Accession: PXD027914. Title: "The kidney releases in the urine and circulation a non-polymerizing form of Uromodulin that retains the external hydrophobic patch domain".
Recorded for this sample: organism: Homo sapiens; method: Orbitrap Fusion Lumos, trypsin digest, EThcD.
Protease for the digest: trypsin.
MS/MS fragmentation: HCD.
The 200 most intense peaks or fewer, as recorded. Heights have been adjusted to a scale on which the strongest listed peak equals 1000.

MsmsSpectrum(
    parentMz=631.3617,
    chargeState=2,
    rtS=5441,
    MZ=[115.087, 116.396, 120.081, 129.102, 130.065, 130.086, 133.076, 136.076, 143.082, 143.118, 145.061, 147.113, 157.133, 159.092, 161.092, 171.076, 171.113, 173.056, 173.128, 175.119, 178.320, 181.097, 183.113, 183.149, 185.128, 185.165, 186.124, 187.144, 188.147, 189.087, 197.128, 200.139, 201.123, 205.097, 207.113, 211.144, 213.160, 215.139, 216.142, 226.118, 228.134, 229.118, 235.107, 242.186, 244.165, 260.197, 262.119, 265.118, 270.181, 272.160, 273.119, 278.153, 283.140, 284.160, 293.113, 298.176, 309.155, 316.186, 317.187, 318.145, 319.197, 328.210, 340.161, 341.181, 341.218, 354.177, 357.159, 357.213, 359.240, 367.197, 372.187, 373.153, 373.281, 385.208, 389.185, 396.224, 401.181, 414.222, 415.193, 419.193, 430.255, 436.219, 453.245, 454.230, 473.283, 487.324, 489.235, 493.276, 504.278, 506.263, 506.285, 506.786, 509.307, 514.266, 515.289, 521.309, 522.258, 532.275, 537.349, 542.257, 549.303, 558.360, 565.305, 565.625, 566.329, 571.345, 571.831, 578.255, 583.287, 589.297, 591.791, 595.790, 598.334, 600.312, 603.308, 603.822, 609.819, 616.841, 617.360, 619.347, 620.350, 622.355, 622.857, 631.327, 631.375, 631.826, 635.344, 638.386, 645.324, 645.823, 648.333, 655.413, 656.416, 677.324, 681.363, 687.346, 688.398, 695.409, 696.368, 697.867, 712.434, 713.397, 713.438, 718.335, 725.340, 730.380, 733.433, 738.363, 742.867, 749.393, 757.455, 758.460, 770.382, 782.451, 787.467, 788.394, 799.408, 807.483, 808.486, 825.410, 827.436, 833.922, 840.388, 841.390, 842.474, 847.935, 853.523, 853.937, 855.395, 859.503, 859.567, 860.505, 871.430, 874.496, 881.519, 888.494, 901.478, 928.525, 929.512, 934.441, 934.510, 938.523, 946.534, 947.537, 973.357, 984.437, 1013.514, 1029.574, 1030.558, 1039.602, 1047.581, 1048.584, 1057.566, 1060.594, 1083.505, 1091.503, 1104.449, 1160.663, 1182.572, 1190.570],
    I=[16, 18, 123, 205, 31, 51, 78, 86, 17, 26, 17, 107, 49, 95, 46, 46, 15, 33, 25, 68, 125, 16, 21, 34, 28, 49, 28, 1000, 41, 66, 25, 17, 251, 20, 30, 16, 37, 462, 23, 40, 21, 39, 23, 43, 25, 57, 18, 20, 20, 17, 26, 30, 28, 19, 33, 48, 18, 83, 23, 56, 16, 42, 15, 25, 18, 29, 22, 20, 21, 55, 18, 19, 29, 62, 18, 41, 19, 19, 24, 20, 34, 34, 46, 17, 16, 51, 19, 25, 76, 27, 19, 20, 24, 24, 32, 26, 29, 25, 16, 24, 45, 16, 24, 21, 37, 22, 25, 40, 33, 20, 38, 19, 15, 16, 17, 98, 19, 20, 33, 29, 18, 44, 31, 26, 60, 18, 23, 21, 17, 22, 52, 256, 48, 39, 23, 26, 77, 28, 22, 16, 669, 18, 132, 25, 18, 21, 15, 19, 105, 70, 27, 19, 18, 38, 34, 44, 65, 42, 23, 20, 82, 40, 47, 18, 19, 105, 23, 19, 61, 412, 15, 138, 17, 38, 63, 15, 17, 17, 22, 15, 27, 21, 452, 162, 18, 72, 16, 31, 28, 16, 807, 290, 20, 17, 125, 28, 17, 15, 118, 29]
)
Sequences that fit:
- TLTSFGPANLIK (almost certain)
PTMs: none; Molecular formula: C58H96N14O17; Calculated monoisotopic mass: 1260.7078 Da; Explained intensity: 58%; Backbone bonds with an ion: 11 of 11; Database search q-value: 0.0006; Residues whose order the peaks leave open: none
Marked peaks: 120.081 is immonium F, 129.102 is y(1)-18, 130.086 is y(1)-17, 147.113 is y(1), 161.092 is internal TS-28, 171.076 is internal TS-18, 187.144 is a(2), 188.147 is a(2) iso1, 189.087 is internal TS, 197.128 is b(2)-18, 200.139 is internal NL-28, 205.097 is internal FG, 207.113 is internal SF-28, 215.139 is b(2), 216.142 is b(2) iso1, 226.118 is internal GPA, 228.134 is internal NL, 235.107 is internal SF, 242.186 is y(2)-18, 260.197 is y(2), 283.140 is internal PAN, 298.176 is b(3)-18, 316.186 is b(3), 317.187 is b(3) iso1, 328.210 is y(6)(2+), 340.161 is internal GPAN, 341.218 is internal NLI, 373.281 is y(3), 385.208 is b(4)-18, 396.224 is internal PANL, 430.255 is y(8)(2+), 487.324 is y(4), 509.307 is internal PANLI, 515.289 is y(10)-18(2+), 532.275 is b(5)-18, 558.360 is y(5), 571.831 is y(11)-18(2+), 589.297 is b(6)-18, 622.355 is p-18(2+), 622.857 is p-18(2+) iso1, 638.386 is y(6)-17, 655.413 is y(6), 656.416 is y(6) iso1, 695.409 is y(7)-17, 712.434 is y(7), 713.438 is y(7) iso1, 842.474 is y(8)-17, 859.503 is y(8), 860.505 is y(8) iso1, 871.430 is b(9)-18, 928.525 is y(9)-18, 929.512 is y(9)-17, 946.534 is y(9), 947.537 is y(9) iso1, 1029.574 is y(10)-18, 1030.558 is y(10)-17, 1047.581 is y(10), 1048.584 is y(10) iso1, 1160.663 is y(11)